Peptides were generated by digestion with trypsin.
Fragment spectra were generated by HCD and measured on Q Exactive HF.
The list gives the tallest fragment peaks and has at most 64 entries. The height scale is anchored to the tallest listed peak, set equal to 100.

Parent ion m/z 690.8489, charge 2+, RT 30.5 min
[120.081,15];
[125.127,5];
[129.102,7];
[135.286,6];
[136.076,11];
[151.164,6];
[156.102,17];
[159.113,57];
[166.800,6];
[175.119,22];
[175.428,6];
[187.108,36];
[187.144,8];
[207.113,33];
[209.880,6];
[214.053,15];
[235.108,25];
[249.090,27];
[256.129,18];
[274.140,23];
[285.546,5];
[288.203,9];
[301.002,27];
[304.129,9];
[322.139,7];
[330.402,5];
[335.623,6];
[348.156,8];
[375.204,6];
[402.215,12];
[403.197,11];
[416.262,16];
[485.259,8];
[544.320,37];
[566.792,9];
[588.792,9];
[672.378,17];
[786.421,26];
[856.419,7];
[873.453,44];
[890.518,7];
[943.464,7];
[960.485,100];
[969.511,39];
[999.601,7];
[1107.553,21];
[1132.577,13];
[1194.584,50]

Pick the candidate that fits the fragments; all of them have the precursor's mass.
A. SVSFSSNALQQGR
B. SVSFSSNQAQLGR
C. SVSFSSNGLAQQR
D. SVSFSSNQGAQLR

Answer: D
b and y ions matched to peaks: 9 for A, 10 for B, 9 for C and 12 for D.

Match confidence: 0.99
Identified fragments: [(120.08, "imm F"), (159.11, "a2"), (175.12, "y1"), (187.11, "b2"), (207.11, "int SF-CO"), (235.11, "int SF"), (256.13, "b3-H2O"), (274.14, "b3"), (288.20, "y2"), (304.13, "int SFS-H2O"), (322.14, "int SFS"), (403.20, "b4-H2O"), (416.26, "y3"), (544.32, "y5"), (588.79, "y11-H2O^2+"), (672.38, "y6"), (786.42, "y7"), (856.42, "y8-NH3"), (873.45, "y8"), (943.46, "y9-NH3"), (960.49, "y9"), (1107.55, "y10"), (1194.58, "y11")]